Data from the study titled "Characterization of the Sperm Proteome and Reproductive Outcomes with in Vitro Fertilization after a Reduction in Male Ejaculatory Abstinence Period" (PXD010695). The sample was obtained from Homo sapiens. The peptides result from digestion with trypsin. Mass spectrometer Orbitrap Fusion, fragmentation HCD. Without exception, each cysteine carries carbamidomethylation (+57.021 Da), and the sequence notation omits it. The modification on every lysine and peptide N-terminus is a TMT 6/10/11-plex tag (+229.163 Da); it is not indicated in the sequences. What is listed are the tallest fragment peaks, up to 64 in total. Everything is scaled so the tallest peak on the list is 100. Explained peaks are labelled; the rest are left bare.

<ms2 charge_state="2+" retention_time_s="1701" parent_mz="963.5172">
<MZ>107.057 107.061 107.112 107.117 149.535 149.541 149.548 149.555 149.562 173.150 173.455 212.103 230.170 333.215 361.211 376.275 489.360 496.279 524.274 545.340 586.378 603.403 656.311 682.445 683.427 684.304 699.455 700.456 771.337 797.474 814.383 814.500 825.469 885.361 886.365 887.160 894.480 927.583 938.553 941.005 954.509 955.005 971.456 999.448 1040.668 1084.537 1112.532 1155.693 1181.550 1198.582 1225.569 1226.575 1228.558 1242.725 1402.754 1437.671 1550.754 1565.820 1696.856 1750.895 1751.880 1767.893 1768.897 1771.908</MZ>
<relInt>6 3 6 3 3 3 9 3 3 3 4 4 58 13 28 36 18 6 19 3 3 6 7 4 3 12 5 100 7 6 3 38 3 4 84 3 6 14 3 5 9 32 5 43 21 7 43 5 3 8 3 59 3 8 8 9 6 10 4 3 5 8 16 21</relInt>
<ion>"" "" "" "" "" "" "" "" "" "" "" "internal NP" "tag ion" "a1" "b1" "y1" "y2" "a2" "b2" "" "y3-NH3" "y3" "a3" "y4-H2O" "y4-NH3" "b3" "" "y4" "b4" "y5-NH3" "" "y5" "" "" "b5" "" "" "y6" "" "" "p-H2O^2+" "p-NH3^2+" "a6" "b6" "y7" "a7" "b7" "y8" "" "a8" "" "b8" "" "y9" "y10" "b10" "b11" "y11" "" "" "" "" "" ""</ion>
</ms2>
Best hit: MYCSDLLNPNLK (confidence 0.99)
Mods: only the fixed ones | Formula: C79[13C]8H142N18[15N]2O24S2 | Monoisotopic mass: 1925.0156 Da | Share of listed intensity explained: 83% | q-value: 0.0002 | From protein: Sperm acrosome membrane-associated protein 3 (SPACA3, Q8IXA5) | Neutral mass: 1925.020 Da